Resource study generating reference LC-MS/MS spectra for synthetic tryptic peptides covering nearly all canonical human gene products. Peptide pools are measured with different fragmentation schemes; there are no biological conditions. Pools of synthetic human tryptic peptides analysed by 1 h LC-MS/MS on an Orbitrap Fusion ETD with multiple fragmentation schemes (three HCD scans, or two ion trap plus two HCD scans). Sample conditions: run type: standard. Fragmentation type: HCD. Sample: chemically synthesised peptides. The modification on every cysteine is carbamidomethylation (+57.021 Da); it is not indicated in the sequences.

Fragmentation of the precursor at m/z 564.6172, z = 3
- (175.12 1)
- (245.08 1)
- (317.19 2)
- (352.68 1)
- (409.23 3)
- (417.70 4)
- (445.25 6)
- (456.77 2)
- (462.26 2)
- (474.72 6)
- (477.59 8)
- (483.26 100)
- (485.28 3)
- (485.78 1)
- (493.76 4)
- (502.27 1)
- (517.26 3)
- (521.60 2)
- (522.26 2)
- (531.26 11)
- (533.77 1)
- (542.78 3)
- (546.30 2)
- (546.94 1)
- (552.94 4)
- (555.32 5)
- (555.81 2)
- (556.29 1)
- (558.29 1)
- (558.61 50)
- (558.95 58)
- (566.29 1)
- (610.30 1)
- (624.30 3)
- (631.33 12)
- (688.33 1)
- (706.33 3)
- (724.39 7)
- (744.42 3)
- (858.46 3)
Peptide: EDPRAHQNLWQAAR (near certain, 99%)
Modified residues: none; Elemental formula: C72H110N26O22; Theoretical neutral mass: 1690.8288 Da; Precursor error: +0.6 ppm; Explained intensity: 86%; Observed mass: 1690.830 Da; Order not shown by the fragments: P3-H6
Peak assignments: 175.12 is y1 +R, 317.19 is y3 +AA, 445.25 is y4 +Q, 631.33 is y5 +W, 744.42 is y6 +L, 858.46 is y7 +N, 493.76 is y8^2 +Q, 724.39 is y12^2, 483.26 is y12^3, 521.60 is y13^3 +D, 245.08 is b2 +ED, 706.33 is b6, 417.70 is b7^2 +Q, 474.72 is b8^2 +N, 531.26 is b9^2 +L, 624.30 is b10^2 +W, 688.33 is b11^2 +Q, 522.26 is b9-18^2, 558.61 is p-18^3, 558.95 is p-17^3, 462.26 is internal-PRAH